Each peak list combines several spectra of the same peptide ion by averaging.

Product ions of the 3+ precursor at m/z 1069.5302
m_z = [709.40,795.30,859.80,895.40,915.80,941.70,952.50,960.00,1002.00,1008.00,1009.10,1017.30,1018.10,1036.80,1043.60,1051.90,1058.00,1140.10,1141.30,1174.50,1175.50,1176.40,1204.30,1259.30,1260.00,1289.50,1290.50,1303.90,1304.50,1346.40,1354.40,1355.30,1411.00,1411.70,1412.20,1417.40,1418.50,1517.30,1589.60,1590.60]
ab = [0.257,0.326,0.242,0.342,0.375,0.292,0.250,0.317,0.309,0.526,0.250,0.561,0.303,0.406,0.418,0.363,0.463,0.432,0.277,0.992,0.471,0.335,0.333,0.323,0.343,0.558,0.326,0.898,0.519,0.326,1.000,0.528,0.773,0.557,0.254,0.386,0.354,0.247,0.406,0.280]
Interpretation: VSTVLTAQKDLFWKGDKDC(cam)TGNFC(cam)LFR
Confidence: probable
PTMs: carbamidomethylation on C19 and carbamidomethylation on C24; Chemical formula: C143H220N38O42S2; Cleavages seen: 12 of 26; From protein: Serotransferrin (Tf, P12346); Protein positions: 616-642; Species: Rattus norvegicus
Assignments: y11^2 (709.40); y13^2 (795.30); y14^2 (859.80); b16^2 or y7-H2O (895.40); y15^2 (952.50); b17^2 (960.00); b18^2 (1017.30); y26^3 (1036.80); b10 (1043.60); y18^2 (1140.10); y9 (1174.50); y9 M+1 (1175.50); y19^2 (1204.30); y10 (1289.50); y10 M+1 (1290.50); y21^2 or b12 (1303.90); y22^2 (1354.40); y23^2 (1411.00); y11 (1417.40); y11 M+1 (1418.50); y13 (1589.60); y13 M+1 (1590.60)

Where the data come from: The sample was taken from Rattus norvegicus. How were the ions fragmented? By CID. Fragment m/z values are accurate only to about 0.5.